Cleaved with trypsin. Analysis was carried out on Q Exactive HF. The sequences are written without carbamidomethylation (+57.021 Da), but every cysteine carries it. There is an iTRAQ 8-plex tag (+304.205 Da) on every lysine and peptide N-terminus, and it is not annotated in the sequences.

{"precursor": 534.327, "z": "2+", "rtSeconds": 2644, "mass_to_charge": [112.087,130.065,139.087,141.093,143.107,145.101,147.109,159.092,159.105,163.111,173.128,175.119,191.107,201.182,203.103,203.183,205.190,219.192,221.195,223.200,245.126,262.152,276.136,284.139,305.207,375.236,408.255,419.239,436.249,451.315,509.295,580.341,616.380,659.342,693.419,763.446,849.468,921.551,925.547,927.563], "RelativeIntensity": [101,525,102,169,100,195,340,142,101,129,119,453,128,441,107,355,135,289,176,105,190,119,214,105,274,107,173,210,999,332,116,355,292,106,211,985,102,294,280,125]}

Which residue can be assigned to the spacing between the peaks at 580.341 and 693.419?
The gap is 113.078, which matches leucine or isoleucine (L/I), residue mass 113.084.

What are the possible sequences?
{"FGALISR": 0.99}

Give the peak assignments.
175.119 is y1, 262.152 is y2, 375.236 is y3, 616.380 is y6, 580.341 is b3, 693.419 is b4, 245.126 is y2-NH3, 112.087 is immonium R-NH3

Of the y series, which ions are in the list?
y1, y2, y3 and y6.

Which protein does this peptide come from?
Proline, glutamate and leucine rich protein 1 (PELP1, A0A452G925), residues 395 to 401 (not unique: other genes encoding it, 3).

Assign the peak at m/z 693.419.
m/z 693.419: b4, the first 4 residues (FGAL), charge 1+.